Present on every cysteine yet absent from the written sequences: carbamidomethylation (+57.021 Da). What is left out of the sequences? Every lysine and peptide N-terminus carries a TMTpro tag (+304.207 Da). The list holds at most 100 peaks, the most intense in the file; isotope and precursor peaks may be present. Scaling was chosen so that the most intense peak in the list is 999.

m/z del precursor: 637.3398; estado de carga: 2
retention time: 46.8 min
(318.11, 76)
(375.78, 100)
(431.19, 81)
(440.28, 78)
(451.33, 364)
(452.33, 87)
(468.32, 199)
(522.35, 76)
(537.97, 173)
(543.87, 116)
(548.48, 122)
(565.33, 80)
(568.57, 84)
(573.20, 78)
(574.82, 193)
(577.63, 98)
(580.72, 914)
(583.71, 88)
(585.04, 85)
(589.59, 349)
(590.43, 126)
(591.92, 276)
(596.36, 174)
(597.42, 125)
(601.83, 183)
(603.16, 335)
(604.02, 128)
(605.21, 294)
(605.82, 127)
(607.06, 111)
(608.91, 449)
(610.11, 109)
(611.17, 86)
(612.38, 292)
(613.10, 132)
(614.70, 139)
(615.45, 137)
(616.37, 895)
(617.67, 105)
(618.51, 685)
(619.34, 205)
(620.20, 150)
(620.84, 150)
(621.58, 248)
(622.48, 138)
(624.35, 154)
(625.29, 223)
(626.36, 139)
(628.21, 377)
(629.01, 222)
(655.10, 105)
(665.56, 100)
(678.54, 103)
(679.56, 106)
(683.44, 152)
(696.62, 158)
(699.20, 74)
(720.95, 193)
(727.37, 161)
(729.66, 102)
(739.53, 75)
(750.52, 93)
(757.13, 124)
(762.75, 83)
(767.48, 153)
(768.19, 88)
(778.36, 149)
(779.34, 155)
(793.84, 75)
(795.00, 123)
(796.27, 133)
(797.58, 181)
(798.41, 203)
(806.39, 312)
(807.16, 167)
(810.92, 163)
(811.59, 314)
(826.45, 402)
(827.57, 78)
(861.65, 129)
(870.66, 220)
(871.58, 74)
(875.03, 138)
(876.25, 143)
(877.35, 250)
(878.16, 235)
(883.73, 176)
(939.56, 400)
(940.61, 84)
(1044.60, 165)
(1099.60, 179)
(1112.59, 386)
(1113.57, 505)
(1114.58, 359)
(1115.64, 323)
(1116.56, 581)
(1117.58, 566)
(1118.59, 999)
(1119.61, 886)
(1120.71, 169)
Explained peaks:
318.11	y2-NH3
440.28	a1
468.32	b1
596.36	b2
628.21	parent-H2O²⁺
678.54	y5
699.20	a3
727.37	b3
806.39	y6
826.45	b4
827.57	b4 iso1
939.56	b5
940.61	b5 iso1
1099.60	b6
Best match: YQMVICR (confidence 90%)
Modifications: only the fixed ones; Monoisotopic mass: 1272.6643 Da; Precursor error: +0.6 ppm; Bond coverage: 6 of 6; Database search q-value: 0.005; Protein match: EPM2A-interacting protein 1 (EPM2AIP1, Q7L775); Observed mass: 1272.665 Da; Stretches of unproven order: none

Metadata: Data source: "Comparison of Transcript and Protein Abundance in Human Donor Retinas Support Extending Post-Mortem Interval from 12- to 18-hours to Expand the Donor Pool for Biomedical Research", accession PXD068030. Sample organism: Homo sapiens. Recorded for this sample: material: retina (macular punch inferior to fovea); mixed in multiplex: post-mortem interval 12 h and 18 h, 7 donors; fraction: high pH fraction 27% acetonitrile. Proteolysis was carried out with trypsin. Tandem mass spectra were obtained on Orbitrap Eclipse by means of CID fragmentation. Low-resolution MS/MS; allow 0.5 m/z on fragment masses.